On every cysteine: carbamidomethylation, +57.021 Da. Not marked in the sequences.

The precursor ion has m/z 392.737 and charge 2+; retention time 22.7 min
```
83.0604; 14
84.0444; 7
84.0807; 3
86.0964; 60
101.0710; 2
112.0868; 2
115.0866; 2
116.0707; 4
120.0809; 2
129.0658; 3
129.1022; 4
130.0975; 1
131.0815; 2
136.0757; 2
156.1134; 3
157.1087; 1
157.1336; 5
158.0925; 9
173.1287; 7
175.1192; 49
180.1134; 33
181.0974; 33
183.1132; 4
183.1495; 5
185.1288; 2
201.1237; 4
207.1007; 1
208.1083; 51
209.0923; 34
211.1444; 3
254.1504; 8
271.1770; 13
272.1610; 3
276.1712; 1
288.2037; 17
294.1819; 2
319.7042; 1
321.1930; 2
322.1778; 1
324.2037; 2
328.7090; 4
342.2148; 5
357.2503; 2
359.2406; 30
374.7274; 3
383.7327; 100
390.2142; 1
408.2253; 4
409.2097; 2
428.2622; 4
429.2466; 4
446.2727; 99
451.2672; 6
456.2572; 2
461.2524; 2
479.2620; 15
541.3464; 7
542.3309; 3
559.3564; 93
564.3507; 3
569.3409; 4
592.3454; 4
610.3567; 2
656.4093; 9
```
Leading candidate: QPLSAIR
Confidence: very high
Elemental formula: C34H61N11O10 | Calculated monoisotopic mass: 783.4603 Da | Explained intensity: 83% | Bonds covered: 6 of 6 | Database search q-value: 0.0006 | Residues whose order the peaks leave open: none
Peak annotations:
383.73,parent-H2O^2
446.27,y(4)
559.36,y(5)
86.10,L/I immonium
208.11,b(2)-H2O
175.12,y(1)
209.09,b(2)-NH3
359.24,y(3)
288.20,y(2)
479.26,b(5)-H2O
271.18,y(2)-NH3
158.09,y(1)-NH3
656.41,y(6)
254.15,int. LSA-H2O
173.13,int. LS-CO
541.35,y(5)-H2O
84.04,Q-NH3 immonium
183.15,int. PL-CO
157.13,int. AI-CO
342.21,y(3)-NH3
183.11,int. LS-H2O
428.26,y(4)-H2O
328.71,y(6)^2
408.23,b(4)-H2O
429.25,y(4)-NH3
592.35,b(6)-H2O
201.12,int. LS
542.33,y(5)-NH3
272.16,int. LSA
211.14,int. PL
112.09,R-NH3 immonium
321.19,b(3)-H2O
185.13,int. AI
409.21,b(4)-NH3
610.36,b(6)
101.07,a(1)
319.70,y(6)-H2O^2
157.11,y(1)-H2O
322.18,b(3)-NH3

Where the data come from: Sample organism: Lathyrus oleraceus. Conditions of this sample: material: chloroplast membrane fraction; extract: sucrose gradient membrane fraction, in-gel tryptic digest. Digested with trypsin. MS/MS acquired on Orbitrap Eclipse.